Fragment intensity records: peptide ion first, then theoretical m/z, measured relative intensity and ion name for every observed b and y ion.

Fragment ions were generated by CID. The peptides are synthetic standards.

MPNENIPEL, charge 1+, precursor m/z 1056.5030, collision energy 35
343.143 <0.7> b3
358.197 <4.8> y3
471.281 <6.4> y4
472.186 <4.2> b4
585.324 <1.7> y5
586.229 <7.7> b5
699.313 <100.0> b6
714.367 <0.4> y6
796.366 <2.1> b7
828.410 <1.2> y7
925.408 <15.5> b8
925.463 <15.5> y8

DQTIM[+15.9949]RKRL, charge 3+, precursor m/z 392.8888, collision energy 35
132.102 <0.1> y1
244.093 <7.5> b2
286.703 <1.1> y4²⁺
288.203 <2.0> y2
345.140 <4.5> b3
360.221 <11.7> y5²⁺
381.184 <33.0> b6²⁺
416.763 <15.4> y6²⁺
445.232 <1.0> b7²⁺
467.287 <100.0> y7²⁺
523.282 <3.3> b8²⁺
531.316 <4.8> y8²⁺
832.519 <0.1> y6

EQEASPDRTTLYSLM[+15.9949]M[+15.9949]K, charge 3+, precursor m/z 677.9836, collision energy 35
258.108 <2.0> b2
294.148 <1.5> y2
321.153 <2.6> y5²⁺
387.151 <1.8> b3
402.685 <16.1> y6²⁺
441.184 <23.7> y3
458.188 <1.4> b4
459.227 <8.6> y7²⁺
507.728 <1.8> b9²⁺
545.220 <2.5> b5
554.268 <14.6> y4
558.252 <2.8> b10²⁺
560.275 <0.8> y9²⁺
614.794 <7.6> b11²⁺
638.325 <4.6> y10²⁺
641.300 <45.8> y5
642.273 <12.5> b6
696.326 <3.1> b12²⁺
739.842 <0.7> b13²⁺
744.365 <100.0> y12²⁺
757.300 <1.4> b7
787.881 <53.0> y13²⁺
796.384 <2.5> b14²⁺
804.363 <53.7> y6
823.400 <20.2> y14²⁺
869.901 <2.0> b15²⁺
887.921 <28.8> y15²⁺
913.401 <7.5> b8
917.447 <15.4> y7
943.419 <1.8> b16²⁺
1014.449 <0.7> b9
1018.495 <3.1> y8
1115.496 <0.4> b10
1119.542 <0.8> y9
1228.580 <0.1> b11

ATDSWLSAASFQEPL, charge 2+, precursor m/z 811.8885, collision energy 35
229.155 <13.0> y2
358.197 <7.9> y3
375.151 <2.5> b4
486.256 <15.4> y4
561.230 <6.4> b5
633.324 <27.3> y5
674.314 <25.3> b6
720.356 <67.0> y6
761.346 <25.5> b7
791.393 <61.5> y7
832.384 <24.2> b8
862.430 <18.7> y8
903.421 <49.6> b9
949.463 <32.4> y9
990.453 <14.8> b10
1062.547 <14.6> y10
1137.521 <17.3> b11
1248.626 <4.6> y11
1265.580 <20.0> b12
1335.658 <0.7> y12
1394.622 <100.0> b13
1491.675 <1.9> b14

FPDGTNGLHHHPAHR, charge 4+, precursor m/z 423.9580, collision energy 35
128.410 <0.6> y3³⁺
156.593 <0.6> y2²⁺
175.119 <16.0> y1
240.638 <100.0> y4²⁺
245.128 <18.6> b2
252.133 <1.0> y6³⁺
297.820 <11.1> y7³⁺
309.167 <6.2> y5²⁺
312.178 <14.2> y2
335.514 <0.6> y8³⁺
354.522 <7.3> y9³⁺
359.502 <1.3> b10³⁺
360.155 <5.9> b3
377.696 <17.8> y6²⁺
383.215 <40.3> y3
392.536 <6.6> y10³⁺
405.188 <65.5> b11³⁺
417.177 <3.0> b4
426.218 <1.3> y11³⁺
437.539 <2.9> b12³⁺
445.226 <43.3> y12³⁺
446.226 <40.8> y7²⁺
461.218 <7.9> b13³⁺
470.220 <2.6> b9²⁺
480.268 <24.1> y4
502.768 <4.1> y8²⁺
506.904 <22.8> b14³⁺
518.225 <3.2> b5
531.279 <10.6> y9²⁺
538.749 <11.9> b10²⁺
588.300 <7.1> y10²⁺
607.279 <83.1> b11²⁺
617.327 <5.2> y5
632.267 <4.4> b6
638.824 <2.9> y11²⁺
655.805 <0.8> b12²⁺
667.335 <3.2> y12²⁺
689.289 <6.7> b7
691.323 <4.1> b13²⁺
724.848 <6.5> y13²⁺
754.386 <0.6> y6
802.373 <2.0> b8
939.432 <0.6> b9
1061.550 <0.2> y9

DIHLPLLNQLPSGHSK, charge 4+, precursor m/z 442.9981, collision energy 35
124.406 <0.5> y3³⁺
143.413 <1.1> y4³⁺
147.113 <3.5> y1
172.424 <1.5> y5³⁺
186.106 <2.6> y3²⁺
229.118 <10.7> b2
234.145 <4.8> y2
240.134 <9.5> b4²⁺
242.470 <4.4> y7³⁺
258.132 <2.7> y5²⁺
285.156 <8.1> y8³⁺
288.661 <16.2> b5²⁺
306.659 <25.5> y6²⁺
323.170 <34.7> y9³⁺
345.203 <34.1> b6²⁺
360.865 <37.2> y10³⁺
363.201 <29.4> y7²⁺
366.177 <15.2> b3
371.204 <26.2> y3
401.745 <44.4> b7²⁺
427.230 <46.1> y8²⁺
458.766 <15.6> b8²⁺
468.605 <5.2> y13³⁺
479.261 <7.5> b4
484.251 <100.0> y9²⁺
512.616 <3.7> b14³⁺
514.291 <28.9> y14³⁺
515.257 <11.2> y5
522.795 <26.5> b9²⁺
540.793 <47.8> y10²⁺
541.626 <52.3> b15³⁺
551.986 <11.1> y15³⁺
576.314 <15.9> b5
579.338 <9.6> b10²⁺
597.336 <7.6> y11²⁺
612.310 <48.2> y6
627.864 <1.7> b11²⁺
671.380 <2.7> b12²⁺
689.398 <51.6> b6
699.891 <2.8> b13²⁺
702.404 <0.4> y13²⁺
725.394 <6.3> y7
768.420 <0.8> b14²⁺
802.482 <12.3> b7
853.453 <0.2> y8
916.525 <1.5> b8
967.496 <0.2> y9
1044.584 <1.0> b9

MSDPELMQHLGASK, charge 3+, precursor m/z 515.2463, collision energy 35
147.113 <0.2> y1
153.095 <0.2> y3²⁺
219.080 <4.9> b2
234.145 <0.3> y2
238.147 <0.1> y5²⁺
305.182 <0.3> y3
306.677 <0.6> y6²⁺
334.107 <5.6> b3
362.203 <2.2> y4
370.706 <0.7> y7²⁺
431.159 <0.2> b4
436.226 <1.7> y8²⁺
475.287 <1.6> y5
492.768 <5.9> y9²⁺
535.226 <0.9> b9²⁺
557.290 <2.0> y10²⁺
560.202 <0.9> b5
591.768 <0.2> b10²⁺
605.816 <30.3> y11²⁺
612.346 <3.2> y6
655.797 <1.0> b12²⁺
663.330 <60.0> y12²⁺
673.286 <1.7> b6
699.313 <1.8> b13²⁺
706.846 <100.0> y13²⁺
740.405 <0.9> y7
804.327 <0.5> b7
871.445 <1.3> y8
932.385 <0.2> b8
984.530 <0.3> y9
1113.572 <0.1> y10

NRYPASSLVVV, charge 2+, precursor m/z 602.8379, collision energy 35
217.155 <6.4> y2
271.151 <1.1> b2
316.223 <1.2> y3
345.172 <0.2> b6²⁺
429.307 <3.3> y4
434.215 <1.4> b3
445.230 <2.7> b8²⁺
494.764 <44.8> b9²⁺
516.339 <0.7> y5
531.267 <1.6> b4
544.298 <100.0> b10²⁺
545.816 <1.7> y10²⁺
602.305 <0.1> b5
689.337 <1.0> b6
771.461 <1.1> y8
776.369 <0.8> b7
889.453 <4.9> b8
934.524 <1.4> y9
988.521 <18.7> b9
1087.589 <0.9> b10
1090.625 <0.1> y10

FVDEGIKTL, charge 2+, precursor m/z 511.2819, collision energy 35
233.150 <20.3> y2
247.144 <27.8> b2
266.179 <0.2> y5²⁺
361.245 <28.2> y3
362.171 <18.7> b3
388.213 <2.4> y7²⁺
395.211 <3.3> b7²⁺
437.748 <4.3> y8²⁺
445.735 <44.1> b8²⁺
474.329 <7.0> y4
491.214 <10.2> b4
531.350 <22.5> y5
548.235 <3.0> b5
660.393 <13.7> y6
661.319 <26.4> b6
775.420 <100.0> y7
789.414 <17.9> b7
874.488 <3.2> y8
890.462 <14.1> b8